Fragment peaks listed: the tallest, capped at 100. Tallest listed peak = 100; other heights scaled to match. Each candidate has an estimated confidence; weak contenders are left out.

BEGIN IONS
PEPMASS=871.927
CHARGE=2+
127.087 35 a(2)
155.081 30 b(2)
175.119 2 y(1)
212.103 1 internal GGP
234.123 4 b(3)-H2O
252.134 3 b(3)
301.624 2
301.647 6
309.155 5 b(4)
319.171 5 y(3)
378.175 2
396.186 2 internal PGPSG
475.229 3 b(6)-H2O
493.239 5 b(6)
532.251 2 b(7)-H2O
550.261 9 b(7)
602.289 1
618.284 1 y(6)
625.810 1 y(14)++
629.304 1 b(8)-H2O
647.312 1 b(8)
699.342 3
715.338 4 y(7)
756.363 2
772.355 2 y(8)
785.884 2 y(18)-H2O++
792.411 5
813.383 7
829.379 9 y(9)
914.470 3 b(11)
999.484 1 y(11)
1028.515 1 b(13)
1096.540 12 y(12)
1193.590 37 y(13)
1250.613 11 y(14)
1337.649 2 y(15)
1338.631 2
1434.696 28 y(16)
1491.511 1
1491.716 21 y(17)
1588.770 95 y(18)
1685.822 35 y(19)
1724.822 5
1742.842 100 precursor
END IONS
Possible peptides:
1) GPPGPSGPPGLGGPP[Oxidation]GESGR [0.65]
2) GPPGPSGPPGLGGP[Oxidation]PGESGR [0.05]
3) other [0.30]
Neutral mass: 1741.839 Da

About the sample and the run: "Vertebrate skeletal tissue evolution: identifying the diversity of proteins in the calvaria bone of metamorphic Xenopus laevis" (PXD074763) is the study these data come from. Source organism: Xenopus laevis. Sample conditions: material: calvaria bone (frontoparietal); time: stage NF60 (metamorphic tadpole). Proteins were subjected to digestion with trypsin. Run on Q Exactive HF-X. The peak lists were processed by MaxQuant, which moves fragments of known charge to their 1+ m/z.